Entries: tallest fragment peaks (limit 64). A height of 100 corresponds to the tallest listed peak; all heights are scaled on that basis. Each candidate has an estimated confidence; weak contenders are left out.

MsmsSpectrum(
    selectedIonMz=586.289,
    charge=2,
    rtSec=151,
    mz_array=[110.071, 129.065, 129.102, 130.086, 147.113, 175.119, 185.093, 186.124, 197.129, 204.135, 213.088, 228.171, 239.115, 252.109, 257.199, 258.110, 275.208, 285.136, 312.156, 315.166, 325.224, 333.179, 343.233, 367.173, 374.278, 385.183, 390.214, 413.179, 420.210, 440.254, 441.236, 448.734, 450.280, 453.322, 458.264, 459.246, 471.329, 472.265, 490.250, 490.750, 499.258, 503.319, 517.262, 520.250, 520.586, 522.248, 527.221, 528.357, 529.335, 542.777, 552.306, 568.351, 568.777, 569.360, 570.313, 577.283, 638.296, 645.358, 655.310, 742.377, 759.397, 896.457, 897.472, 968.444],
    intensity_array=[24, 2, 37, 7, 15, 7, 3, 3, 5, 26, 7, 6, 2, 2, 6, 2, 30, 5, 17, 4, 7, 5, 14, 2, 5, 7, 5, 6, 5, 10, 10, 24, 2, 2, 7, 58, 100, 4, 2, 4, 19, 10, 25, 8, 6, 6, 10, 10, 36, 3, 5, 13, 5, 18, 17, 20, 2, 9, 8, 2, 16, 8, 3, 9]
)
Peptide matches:
* SSTHNKPSEGK | firm
Calculated mass: 1170.5629 Da; Share of listed intensity explained: 39%; Backbone bonds with an ion: 10 of 10; Protein's organism: Homo sapiens; Order taken from the database: none
Explained peaks:
- imm(H), 110.071
- y1-H2O, 129.102
- y1-NH3, 130.086
- y1, 147.113
- y2-H2O, 186.124
- y2, 204.135
- b3-H2O, 258.110
- y3-H2O, 315.166
- y3, 333.179
- a4, 385.183
- b4, 413.179
- y4, 420.210
- y8 2+, 448.734
- y9-H2O 2+, 490.250
- y9 2+, 499.258
- y5, 517.262
- b5, 527.221
- y10 2+, 542.777
- precursor-H2O 2+, 577.283
- b6-NH3, 638.296
- y6, 645.358
- b6, 655.310
- y7-NH3, 742.377
- y7, 759.397
- y8, 896.457
- b9, 968.444

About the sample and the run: Sample: Homo sapiens. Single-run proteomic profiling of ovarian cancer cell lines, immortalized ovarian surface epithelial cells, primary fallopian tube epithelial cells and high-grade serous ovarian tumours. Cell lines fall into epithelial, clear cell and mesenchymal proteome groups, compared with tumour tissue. The sample: material: cell line; strain: A2780. Proteins were cut into peptides with trypsin. Fragmentation method: HCD.